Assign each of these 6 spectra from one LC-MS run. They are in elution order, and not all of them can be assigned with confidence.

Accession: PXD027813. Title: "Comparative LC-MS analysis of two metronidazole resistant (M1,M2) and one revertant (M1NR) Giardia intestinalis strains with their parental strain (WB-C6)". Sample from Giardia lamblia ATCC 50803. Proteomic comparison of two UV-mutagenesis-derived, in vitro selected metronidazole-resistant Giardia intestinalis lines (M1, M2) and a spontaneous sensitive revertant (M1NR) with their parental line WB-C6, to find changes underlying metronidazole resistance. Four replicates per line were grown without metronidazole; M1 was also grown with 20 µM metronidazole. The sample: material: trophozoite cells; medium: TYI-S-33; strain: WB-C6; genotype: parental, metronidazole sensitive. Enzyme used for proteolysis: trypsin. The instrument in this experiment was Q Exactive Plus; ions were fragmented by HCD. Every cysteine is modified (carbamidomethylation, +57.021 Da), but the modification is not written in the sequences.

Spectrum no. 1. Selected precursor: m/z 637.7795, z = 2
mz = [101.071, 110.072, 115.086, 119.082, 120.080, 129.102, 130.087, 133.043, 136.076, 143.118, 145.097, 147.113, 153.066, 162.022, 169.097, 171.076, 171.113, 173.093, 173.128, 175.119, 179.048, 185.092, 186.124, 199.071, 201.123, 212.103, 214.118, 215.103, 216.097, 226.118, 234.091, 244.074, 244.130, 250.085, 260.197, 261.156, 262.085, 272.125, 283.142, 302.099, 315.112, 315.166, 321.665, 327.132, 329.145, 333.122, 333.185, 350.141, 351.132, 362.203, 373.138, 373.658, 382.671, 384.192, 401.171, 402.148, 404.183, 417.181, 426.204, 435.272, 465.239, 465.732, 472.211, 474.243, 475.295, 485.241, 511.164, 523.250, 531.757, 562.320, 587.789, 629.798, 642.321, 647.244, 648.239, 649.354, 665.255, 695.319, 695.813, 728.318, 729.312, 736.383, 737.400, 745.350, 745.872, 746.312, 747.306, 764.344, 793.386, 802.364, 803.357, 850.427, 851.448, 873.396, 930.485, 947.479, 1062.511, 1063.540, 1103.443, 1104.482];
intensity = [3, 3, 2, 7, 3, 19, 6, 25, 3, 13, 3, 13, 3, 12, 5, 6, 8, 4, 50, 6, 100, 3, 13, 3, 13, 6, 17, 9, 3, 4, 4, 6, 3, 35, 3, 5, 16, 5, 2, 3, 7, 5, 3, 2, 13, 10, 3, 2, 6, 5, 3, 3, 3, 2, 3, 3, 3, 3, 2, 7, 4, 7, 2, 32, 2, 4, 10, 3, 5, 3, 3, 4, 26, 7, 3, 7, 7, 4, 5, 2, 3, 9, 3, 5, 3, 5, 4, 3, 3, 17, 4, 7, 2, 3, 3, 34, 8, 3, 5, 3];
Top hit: AVDDACPPDASR with an M+1 precursor
Confidence: 0.60
Labelled peaks: {"y6": 642.321, "immonium C(cam)": 133.043, "y7": 802.364, "a2": 143.118, "b2": 171.113, "y1": 175.119, "y10": 1103.443, "y3": 333.185, "y8": 873.396, "b4": 401.171, "y6 2+": 321.665, "b5": 472.211}

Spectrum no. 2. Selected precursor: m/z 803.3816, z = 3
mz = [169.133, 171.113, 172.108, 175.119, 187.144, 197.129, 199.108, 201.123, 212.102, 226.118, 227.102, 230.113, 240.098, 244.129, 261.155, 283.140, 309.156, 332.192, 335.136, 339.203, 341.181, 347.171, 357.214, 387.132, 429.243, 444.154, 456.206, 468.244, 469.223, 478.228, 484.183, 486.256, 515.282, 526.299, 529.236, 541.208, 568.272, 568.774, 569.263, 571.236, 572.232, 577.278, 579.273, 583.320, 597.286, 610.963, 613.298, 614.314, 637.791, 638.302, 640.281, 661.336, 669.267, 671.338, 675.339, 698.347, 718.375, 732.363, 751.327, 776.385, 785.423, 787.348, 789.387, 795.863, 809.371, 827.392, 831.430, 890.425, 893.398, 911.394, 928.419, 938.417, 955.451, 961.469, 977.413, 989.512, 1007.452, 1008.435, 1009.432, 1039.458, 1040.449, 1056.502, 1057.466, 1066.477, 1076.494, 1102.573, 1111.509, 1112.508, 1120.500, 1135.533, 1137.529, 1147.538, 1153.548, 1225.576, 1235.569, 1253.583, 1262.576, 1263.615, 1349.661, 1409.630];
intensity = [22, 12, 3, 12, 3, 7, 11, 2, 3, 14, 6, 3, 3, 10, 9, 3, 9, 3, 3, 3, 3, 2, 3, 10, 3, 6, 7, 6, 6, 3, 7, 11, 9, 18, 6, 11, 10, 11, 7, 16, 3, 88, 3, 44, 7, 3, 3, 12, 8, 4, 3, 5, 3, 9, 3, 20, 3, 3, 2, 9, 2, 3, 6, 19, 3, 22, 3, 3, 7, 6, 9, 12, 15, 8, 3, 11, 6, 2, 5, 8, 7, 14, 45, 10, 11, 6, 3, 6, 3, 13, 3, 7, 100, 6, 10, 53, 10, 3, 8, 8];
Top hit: DKLEQGPCEPVPTQEDGPPANK with an M+2 precursor
Confidence: 0.99
Modifications: only the fixed ones
Formula: C101H160N28O38S
Matched intensity: 72%
Backbone bonds with an ion: 17 of 21
From protein: Phosphatase 1 regulatory subunit (GL50803_0011885, A8B2R0)
Location: 442-463
Labelled peaks: {"y11": 1153.548, "y11 2+": 577.278, "b11": 1253.583, "b9": 1057.466, "y6": 583.320, "internal PV-CO": 169.133, "y8": 827.392, "y7": 698.347, "y5": 526.299, "internal PTQED": 571.236, "y9": 955.451, "b2-H2O": 226.118, "y10": 1056.502, "y11-H2O": 1135.533, "internal PT-CO": 171.113, "y9-NH3": 938.417, "b5": 614.314, "internal PT": 199.108, "y11-H2O 2+ iso1": 568.774, "b4": 486.256, "internal PCE": 387.132, "b11-H2O": 1235.569, "y11-H2O 2+": 568.272, "b2": 244.129, "y2": 261.155, "b8": 928.419, "b6": 671.338, "y13": 1349.661, "b9-H2O": 1039.458, "b8-NH3 2+": 456.206, "internal PCEP": 484.183, "b5-NH3": 597.286, "internal PV": 197.129, "b4-H2O": 468.244, "b8-NH3": 911.394, "b2-NH3": 227.102, "internal GPCE": 444.154, "b9 2+": 529.236, "internal TQ": 230.113, "b3": 357.214, "internal QGP": 283.140, "y8-H2O": 809.371, "y4": 429.243, "b3-H2O": 339.203, "y3": 332.192, "y21-NH3 2+": 1137.529, "y9 2+": 478.228, "y13 2+": 675.339, "internal TQ-H2O": 212.102}

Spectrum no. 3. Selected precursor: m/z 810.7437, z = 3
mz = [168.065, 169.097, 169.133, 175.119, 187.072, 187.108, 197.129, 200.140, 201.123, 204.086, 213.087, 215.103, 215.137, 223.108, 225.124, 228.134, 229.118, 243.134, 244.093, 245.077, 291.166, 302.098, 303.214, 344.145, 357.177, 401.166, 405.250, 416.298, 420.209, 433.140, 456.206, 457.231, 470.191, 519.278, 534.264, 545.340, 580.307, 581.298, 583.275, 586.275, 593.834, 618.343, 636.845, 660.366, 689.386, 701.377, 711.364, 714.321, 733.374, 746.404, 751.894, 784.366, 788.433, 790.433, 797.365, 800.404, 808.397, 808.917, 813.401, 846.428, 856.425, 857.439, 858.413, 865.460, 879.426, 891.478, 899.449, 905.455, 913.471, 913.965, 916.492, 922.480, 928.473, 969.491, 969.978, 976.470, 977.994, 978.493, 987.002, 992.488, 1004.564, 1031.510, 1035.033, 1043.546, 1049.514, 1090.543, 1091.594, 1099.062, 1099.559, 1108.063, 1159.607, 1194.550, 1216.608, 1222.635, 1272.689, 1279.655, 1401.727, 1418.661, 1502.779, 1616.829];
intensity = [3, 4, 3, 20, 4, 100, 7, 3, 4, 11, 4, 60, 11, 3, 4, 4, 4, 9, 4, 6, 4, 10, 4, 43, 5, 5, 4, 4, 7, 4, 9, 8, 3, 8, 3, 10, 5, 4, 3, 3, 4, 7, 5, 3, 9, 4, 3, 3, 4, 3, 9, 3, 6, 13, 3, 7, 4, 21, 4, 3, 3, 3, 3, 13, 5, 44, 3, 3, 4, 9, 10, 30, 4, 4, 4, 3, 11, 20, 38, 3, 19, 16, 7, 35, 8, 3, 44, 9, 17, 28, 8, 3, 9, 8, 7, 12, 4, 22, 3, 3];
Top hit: DVELENLNTELKDQQDEIKR with an M+1 precursor
Confidence: 0.99
Modifications: none
Formula: C101H169N29O40
Matched intensity: 62%
Backbone bonds with an ion: 18 of 19
From protein: Uncharacterized protein (GL50803_0010167, A8B3P4)
Location: 881-900
Labelled peaks: {"a2": 187.108, "b2": 215.103, "b3": 344.145, "y16 2+": 987.002, "y17 2+": 1043.546, "y15 2+": 922.480, "y18 2+": 1108.063, "y13 2+": 808.917, "y16-NH3 2+": 978.493, "y1": 175.119, "y18-NH3 2+": 1099.559, "y8": 1031.510, "y14 2+": 865.460, "y16-H2O 2+": 977.994, "y7": 916.492, "y4": 545.340, "y12 2+": 751.894, "internal EL": 243.134, "y18-H2O 2+": 1099.062, "y15-NH3 2+": 913.965, "y9": 1159.607, "b4": 457.231, "y13-NH3 2+": 800.404, "y10": 1272.689, "y17-NH3 2+": 1035.033, "y6": 788.433, "internal DE": 245.077, "y10 2+": 636.845, "internal LEN": 357.177, "y9 2+": 580.307, "internal EN": 244.093, "y11 2+": 701.377, "internal EL-H2O": 225.124, "y11": 1401.727, "internal VE-CO": 201.123, "y3": 416.298, "b7": 813.401, "y15-H2O 2+": 913.471, "internal NL": 228.134, "internal VE": 229.118, "y2": 303.214, "y5": 660.366, "b5": 586.275, "y13": 1616.829, "y12": 1502.779, "y3-NH3 2+": 200.140, "y7-NH3": 899.449}

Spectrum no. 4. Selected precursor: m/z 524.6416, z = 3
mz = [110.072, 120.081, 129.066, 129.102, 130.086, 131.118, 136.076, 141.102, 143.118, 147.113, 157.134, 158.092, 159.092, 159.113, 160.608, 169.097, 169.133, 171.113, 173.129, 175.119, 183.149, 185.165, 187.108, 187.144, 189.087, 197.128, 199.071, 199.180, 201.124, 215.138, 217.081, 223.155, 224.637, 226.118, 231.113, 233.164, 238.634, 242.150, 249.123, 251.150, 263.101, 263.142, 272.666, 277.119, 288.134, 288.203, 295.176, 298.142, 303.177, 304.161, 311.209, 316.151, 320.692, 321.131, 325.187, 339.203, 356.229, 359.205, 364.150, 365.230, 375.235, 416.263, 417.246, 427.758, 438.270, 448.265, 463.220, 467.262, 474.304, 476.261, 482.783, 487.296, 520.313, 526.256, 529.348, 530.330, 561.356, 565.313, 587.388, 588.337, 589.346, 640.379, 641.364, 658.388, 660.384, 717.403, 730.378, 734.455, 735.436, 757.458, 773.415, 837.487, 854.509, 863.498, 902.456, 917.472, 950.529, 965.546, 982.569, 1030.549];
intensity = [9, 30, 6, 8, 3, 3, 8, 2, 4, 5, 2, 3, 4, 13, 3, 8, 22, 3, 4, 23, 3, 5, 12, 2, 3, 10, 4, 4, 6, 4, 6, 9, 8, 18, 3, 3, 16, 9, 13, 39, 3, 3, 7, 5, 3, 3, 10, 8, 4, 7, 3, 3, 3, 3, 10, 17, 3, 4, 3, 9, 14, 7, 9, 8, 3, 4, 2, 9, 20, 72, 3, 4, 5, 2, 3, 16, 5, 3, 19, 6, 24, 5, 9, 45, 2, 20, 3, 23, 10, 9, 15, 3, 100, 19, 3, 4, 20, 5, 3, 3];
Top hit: HLPQIQPVQLLER with an M+1 precursor
Confidence: 0.99
Modifications: none
Formula: C71H119N21O19
Matched intensity: 56%
Backbone bonds with an ion: 10 of 12
From protein: Vacuolar protein sorting 35 (GL50803_0023833, E2RU45)
Location: 452-464
Labelled peaks: {"y7": 854.509, "b4": 476.261, "y5": 658.388, "b2": 251.150, "b5": 589.346, "y1": 175.119, "internal PV-CO": 169.133, "b6": 717.403, "internal PQ": 226.118, "internal LPQ": 339.203, "b4 2+": 238.634, "y4": 530.330, "internal PV": 197.128, "internal QPV": 325.187, "b5 2+": 295.176, "immonium H": 110.072, "internal PQIQ": 467.262, "y6": 757.458, "y3": 417.246, "internal QI": 242.150, "y5-NH3": 641.364, "a2": 223.155, "y7 2+": 427.758, "y2": 304.161, "y8-NH3": 965.546, "y5-H2O": 640.379, "b6 2+": 359.205, "b8-H2O 2+": 448.265, "y8-H2O 2+": 482.783, "y8": 982.569, "internal IQPV": 438.270, "y5-H2O 2+": 320.692, "y7-NH3": 837.487, "y1-NH3": 158.092}

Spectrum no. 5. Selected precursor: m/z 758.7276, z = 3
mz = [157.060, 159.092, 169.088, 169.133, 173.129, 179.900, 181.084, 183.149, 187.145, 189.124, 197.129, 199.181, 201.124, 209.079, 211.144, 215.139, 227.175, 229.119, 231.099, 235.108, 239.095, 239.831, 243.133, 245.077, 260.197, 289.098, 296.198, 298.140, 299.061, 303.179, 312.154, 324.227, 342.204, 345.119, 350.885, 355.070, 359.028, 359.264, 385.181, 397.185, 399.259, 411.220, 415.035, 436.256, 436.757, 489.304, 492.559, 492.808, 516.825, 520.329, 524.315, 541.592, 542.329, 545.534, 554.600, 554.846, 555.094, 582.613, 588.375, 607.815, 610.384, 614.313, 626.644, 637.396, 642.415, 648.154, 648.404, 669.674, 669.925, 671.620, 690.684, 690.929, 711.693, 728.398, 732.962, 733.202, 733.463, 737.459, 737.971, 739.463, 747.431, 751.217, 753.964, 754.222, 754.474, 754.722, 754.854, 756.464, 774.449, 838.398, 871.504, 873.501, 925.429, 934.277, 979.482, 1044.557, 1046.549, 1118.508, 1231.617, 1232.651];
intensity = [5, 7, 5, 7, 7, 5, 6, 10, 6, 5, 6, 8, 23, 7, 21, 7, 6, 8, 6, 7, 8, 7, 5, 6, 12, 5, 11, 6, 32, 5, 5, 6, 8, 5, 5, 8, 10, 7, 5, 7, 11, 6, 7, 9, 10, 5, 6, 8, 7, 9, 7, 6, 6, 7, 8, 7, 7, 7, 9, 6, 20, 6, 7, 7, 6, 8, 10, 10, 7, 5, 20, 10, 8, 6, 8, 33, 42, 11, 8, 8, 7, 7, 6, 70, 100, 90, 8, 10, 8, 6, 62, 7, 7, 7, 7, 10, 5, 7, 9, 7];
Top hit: VANDTLLSDIGSSEPWSQLIK with an M+1 precursor
Confidence: 0.80
Labelled peaks: {"y7": 871.504, "y2": 260.197, "y7 2+ iso1": 436.757, "y11": 1231.617, "y7 2+": 436.256, "y5": 588.375, "y6": 774.449, "immonium W": 159.092, "y3 2+": 187.145, "b6": 614.313, "y11-NH3 2+": 607.815}

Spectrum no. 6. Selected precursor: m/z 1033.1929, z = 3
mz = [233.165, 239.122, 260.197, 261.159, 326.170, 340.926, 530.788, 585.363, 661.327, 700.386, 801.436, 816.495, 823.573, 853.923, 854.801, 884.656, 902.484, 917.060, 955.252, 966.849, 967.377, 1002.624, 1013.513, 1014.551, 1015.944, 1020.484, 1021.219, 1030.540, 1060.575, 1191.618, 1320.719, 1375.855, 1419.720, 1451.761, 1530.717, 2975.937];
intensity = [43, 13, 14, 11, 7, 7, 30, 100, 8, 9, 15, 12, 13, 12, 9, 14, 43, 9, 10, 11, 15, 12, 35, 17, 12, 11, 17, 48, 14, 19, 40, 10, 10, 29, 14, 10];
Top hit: FIPLIHELLDEMIDNGDVQTTDPEVLK with an M+3 precursor
Confidence: 0.70
Other candidates: FIPLIHELLDEMIDN[Deamidated]GDVQTTDPEVLK with an M+2 precursor 0.20
Either deamidation, or the instrument picked a heavier isotope.
From protein: Mu adaptin isoform b (GL50803_008917, E2RTN5)
Location: 103-129
Labelled peaks (top candidate): {"y5": 585.363, "y9": 1030.540, "y8": 902.484, "a2": 233.165, "b11": 1320.719, "y9-NH3": 1013.513, "b12": 1451.761, "y7": 801.436, "y2": 260.197, "y14": 1530.717, "b2": 261.159, "y6": 700.386, "internal PEV": 326.170}